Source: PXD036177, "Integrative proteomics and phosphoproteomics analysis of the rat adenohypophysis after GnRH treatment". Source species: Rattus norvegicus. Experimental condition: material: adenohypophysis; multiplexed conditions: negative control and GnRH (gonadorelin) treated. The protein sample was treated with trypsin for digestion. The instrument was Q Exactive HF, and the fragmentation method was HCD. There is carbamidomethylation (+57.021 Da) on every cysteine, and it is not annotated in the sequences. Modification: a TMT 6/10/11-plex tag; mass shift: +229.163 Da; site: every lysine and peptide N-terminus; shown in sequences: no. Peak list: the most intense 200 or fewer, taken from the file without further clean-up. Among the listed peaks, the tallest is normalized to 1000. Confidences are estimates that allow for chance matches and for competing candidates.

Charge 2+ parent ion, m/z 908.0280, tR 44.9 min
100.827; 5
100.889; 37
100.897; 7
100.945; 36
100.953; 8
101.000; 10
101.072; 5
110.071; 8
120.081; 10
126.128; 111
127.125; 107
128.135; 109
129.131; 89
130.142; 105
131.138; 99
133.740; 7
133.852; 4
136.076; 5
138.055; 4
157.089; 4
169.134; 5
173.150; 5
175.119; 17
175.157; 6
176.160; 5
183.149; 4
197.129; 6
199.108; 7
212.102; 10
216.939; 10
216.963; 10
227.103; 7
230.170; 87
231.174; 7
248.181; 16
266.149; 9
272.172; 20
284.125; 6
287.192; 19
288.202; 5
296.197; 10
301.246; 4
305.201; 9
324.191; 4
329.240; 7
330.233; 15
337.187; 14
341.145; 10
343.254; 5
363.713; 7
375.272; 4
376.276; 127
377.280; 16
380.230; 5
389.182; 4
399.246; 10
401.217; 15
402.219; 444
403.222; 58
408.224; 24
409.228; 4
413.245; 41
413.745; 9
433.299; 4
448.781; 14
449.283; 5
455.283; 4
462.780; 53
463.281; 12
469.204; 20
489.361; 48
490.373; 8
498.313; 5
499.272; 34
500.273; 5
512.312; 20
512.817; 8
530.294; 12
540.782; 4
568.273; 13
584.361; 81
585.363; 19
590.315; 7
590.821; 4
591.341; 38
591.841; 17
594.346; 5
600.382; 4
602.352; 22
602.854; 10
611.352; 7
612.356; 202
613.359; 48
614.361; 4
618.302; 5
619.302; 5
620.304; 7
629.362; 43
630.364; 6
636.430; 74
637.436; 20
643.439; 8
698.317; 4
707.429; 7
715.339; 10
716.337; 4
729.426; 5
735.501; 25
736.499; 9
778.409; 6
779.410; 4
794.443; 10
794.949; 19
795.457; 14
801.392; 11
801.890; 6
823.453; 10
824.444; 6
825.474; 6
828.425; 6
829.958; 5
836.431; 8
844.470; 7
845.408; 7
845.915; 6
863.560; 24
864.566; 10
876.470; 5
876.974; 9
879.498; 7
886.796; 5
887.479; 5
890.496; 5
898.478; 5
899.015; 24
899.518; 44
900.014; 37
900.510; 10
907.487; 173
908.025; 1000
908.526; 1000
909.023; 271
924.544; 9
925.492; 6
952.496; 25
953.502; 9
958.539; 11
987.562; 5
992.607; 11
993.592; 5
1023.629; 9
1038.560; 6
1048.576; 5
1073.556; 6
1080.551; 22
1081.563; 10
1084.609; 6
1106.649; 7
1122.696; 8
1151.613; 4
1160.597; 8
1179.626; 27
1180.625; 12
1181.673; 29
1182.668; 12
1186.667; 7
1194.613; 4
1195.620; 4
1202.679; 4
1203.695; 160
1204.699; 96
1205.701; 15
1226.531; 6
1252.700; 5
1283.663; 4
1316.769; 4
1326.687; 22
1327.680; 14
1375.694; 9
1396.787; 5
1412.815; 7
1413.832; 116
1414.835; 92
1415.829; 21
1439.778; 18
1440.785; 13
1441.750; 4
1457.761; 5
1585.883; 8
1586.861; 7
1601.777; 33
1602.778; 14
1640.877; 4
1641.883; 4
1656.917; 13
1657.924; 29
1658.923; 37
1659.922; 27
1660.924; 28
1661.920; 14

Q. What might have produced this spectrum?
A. GDPIPNEQVFIK 99%

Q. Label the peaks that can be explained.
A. {"101.072": "immonium Q", "120.081": "immonium F", "126.128": "tag reporter", "127.125": "tag reporter", "128.135": "tag reporter", "129.131": "tag reporter", "130.142": "tag reporter", "131.138": "tag reporter", "212.102": "int PN", "230.170": "cleaved tag", "231.174": "cleaved tag iso1", "287.192": "b1", "341.145": "int PNE", "376.276": "y1", "377.280": "y1 iso1", "402.219": "b2", "403.222": "b2 iso1", "469.204": "int PNEQ", "489.361": "y2", "499.272": "b3", "500.273": "b3 iso1", "568.273": "int PNEQV", "584.361": "a4", "585.363": "a4 iso1", "594.346": "b4-H2O", "602.352": "y8²⁺", "602.854": "y8²⁺ iso1", "612.356": "b4", "613.359": "b4 iso1", "614.361": "b4 iso2", "636.430": "y3", "637.436": "y3 iso1", "715.339": "int PNEQVF", "716.337": "int PNEQVF iso1", "735.501": "y4", "736.499": "y4 iso1", "795.457": "a6", "823.453": "b6", "863.560": "y5", "864.566": "y5 iso1", "899.015": "precursor-H2O²⁺", "899.518": "precursor-NH3²⁺", "900.014": "precursor-NH3²⁺ iso1", "900.510": "precursor-NH3²⁺ iso2", "908.025": "precursor²⁺", "908.526": "precursor²⁺ iso1", "909.023": "precursor²⁺ iso2", "952.496": "b7", "953.502": "b7 iso1", "992.607": "y6", "1080.551": "b8", "1081.563": "b8 iso1", "1106.649": "y7", "1179.626": "b9", "1180.625": "b9 iso1", "1186.667": "y8-NH3", "1203.695": "y8", "1204.699": "y8 iso1", "1205.701": "y8 iso2", "1316.769": "y9", "1326.687": "b10", "1327.680": "b10 iso1", "1413.832": "y10", "1414.835": "y10 iso1", "1415.829": "y10 iso2", "1439.778": "b11", "1440.785": "b11 iso1"}
Another precursor seems to contribute: YHVPVVVVPEGSASDTQEQAILR [z=3] - y1 175.119, y2 288.202, b2 530.294, y5 600.382, b3 629.362, y6 729.426, y8 958.539, y9 1073.556, b8 1122.696, y10 1160.597, y15 1601.777